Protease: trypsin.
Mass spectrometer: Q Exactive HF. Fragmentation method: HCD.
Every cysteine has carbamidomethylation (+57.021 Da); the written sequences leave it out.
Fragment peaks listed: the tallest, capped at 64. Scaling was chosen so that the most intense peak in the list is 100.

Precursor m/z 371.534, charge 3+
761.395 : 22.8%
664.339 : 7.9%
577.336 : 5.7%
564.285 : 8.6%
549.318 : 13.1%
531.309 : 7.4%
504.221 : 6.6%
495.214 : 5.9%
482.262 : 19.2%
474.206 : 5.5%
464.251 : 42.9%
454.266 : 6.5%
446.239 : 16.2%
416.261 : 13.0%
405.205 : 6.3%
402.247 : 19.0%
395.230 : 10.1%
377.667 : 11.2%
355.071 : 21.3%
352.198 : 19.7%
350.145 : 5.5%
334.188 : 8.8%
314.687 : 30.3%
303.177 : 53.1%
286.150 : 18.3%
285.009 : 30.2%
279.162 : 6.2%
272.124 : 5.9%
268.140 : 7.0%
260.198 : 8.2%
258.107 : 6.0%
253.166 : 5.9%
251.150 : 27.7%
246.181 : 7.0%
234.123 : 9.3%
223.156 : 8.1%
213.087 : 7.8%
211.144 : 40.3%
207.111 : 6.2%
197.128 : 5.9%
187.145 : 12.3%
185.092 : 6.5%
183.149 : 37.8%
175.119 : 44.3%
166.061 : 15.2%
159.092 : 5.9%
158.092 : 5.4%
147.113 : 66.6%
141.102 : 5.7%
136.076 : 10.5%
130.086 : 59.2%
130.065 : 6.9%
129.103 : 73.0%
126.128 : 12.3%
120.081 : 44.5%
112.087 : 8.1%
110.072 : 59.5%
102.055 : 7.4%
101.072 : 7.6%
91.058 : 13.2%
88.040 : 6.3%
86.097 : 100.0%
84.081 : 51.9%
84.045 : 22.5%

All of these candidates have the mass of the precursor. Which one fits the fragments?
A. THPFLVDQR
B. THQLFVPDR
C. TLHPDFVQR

Answer: C

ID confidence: 0.99
Fragment annotation:
84.05 → imm(Q-NH3)
86.10 → imm(L/I)
88.04 → imm(D)
101.07 → imm(Q)
110.07 → imm(H)
112.09 → imm(R-NH3)
120.08 → imm(F)
158.09 → y_1-NH3
175.12 → y_1
187.15 → a_2
197.13 → b_2-H2O
286.15 → y_2-NH3
303.18 → y_2
334.19 → b_3-H2O
350.15 → int. HPD
352.20 → b_3
402.25 → y_3
549.32 → y_4
664.34 → y_5
761.40 → y_6